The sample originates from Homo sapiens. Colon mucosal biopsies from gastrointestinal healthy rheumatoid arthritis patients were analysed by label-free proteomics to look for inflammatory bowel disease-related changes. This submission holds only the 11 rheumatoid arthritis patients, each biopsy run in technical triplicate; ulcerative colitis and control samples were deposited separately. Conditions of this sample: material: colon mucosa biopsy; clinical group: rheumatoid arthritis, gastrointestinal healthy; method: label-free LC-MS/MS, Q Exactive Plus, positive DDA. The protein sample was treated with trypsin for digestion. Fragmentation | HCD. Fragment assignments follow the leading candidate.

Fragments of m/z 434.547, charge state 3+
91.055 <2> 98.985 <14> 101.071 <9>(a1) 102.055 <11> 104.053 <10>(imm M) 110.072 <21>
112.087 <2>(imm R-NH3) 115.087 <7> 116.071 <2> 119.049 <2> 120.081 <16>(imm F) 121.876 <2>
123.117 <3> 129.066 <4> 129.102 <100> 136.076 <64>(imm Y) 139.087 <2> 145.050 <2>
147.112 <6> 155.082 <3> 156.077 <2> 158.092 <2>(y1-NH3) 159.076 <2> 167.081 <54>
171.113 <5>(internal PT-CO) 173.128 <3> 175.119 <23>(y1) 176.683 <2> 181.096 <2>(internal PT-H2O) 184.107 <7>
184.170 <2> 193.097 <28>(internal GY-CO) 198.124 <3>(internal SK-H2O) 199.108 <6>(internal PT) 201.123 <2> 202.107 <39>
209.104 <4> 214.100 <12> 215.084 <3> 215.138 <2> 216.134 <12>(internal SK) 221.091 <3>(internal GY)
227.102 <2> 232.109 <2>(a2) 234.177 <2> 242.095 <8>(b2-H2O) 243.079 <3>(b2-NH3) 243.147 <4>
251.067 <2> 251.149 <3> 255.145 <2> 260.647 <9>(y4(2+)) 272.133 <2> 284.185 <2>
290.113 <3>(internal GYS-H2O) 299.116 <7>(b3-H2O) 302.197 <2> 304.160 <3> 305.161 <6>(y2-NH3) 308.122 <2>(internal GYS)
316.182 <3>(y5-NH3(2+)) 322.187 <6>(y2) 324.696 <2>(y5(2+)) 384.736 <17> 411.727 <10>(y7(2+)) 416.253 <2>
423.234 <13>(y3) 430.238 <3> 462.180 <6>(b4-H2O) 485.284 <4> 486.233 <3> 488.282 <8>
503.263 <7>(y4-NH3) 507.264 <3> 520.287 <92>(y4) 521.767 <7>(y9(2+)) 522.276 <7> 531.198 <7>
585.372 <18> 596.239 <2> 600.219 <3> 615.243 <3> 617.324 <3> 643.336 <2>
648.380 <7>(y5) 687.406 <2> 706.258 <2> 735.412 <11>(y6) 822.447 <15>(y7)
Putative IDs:
1. QMGYSSKPTFR (99%)
Modified residues: none | Calculated mass: 1300.6234 Da | Intensity explained: 49% | Source protein: Transmembrane protease serine 4 (TMPRSS4, Q9NRS4) | Protein positions: 142-152 | Organism: Homo sapiens | Order not fixed by the main ion series: Q1-M2, G3-Y4